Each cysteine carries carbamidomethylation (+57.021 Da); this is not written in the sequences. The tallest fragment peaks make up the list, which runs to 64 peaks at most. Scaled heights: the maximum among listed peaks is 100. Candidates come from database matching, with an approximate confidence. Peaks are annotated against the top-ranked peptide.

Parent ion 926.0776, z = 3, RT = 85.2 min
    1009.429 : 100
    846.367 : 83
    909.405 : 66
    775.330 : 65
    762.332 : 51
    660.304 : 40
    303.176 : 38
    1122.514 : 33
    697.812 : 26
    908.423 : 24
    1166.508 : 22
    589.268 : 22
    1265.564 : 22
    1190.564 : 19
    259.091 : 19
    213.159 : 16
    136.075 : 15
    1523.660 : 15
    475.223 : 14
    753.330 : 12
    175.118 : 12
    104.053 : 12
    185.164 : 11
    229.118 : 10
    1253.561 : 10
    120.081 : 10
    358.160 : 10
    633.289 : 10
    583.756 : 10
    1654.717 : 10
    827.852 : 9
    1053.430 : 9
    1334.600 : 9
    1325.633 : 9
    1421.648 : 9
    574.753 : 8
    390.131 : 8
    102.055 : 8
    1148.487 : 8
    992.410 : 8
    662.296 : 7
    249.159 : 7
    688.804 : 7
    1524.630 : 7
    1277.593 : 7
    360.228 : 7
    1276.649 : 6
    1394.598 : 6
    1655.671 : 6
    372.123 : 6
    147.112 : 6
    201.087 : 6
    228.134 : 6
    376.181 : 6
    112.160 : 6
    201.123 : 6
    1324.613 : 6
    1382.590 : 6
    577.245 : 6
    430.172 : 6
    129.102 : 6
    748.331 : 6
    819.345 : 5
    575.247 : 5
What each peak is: y1+ 175.118 | y3+ 303.176 | y5+ 475.223 | y6+ 589.268 | y7+ 660.304 | y8+ 775.330 | y9+ 846.367 | y10+ 1009.429 | y11+ 1122.514 | y12+ 1253.561 | y13+ 1382.590 | b2+ 201.087 | b11+ 1053.430 | b12+ 1166.508 | b12++ 583.756 | b13+ 1265.564 | b13++ 633.289 | b14++ 697.812 | b15+ 1523.660 | b15++ 762.332 | b16++ 827.852 | y10-NH3+ 992.410 | b12-H2O+ 1148.487 | b12-H2O++ 574.753 | b12-NH3++ 575.247 | b14-H2O++ 688.804 | b15-H2O++ 753.330 | b16-NH3++ 819.345 | internal LV-CO 185.164 | internal SL 201.123 | internal LV 213.159 | internal LD 229.118 | internal EE 259.091 | internal VEE 358.160 | internal EEM-H2O 372.123 | internal EEM 390.131 | imm E 102.055 | imm M 104.053 | imm Y 136.075
Shortlist:
1) AEDGLDHGNGSLVEEMLYADANGDGAR - 99%
Modified residues: none
Calculated mass: 2775.2042 Da
Precursor error: +2.4 ppm
Share of listed intensity explained: 75%
Backbone bonds with an ion: 15 of 26
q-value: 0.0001
Order not shown by the fragments: A1-E2, D3-S11, G23-D24, G25-A26

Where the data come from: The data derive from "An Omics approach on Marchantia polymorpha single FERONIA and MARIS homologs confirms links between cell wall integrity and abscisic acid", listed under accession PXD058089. Source species: Marchantia polymorpha. Proteolysis: trypsin. Instrument used: Q Exactive Plus. Fragmentation used: HCD.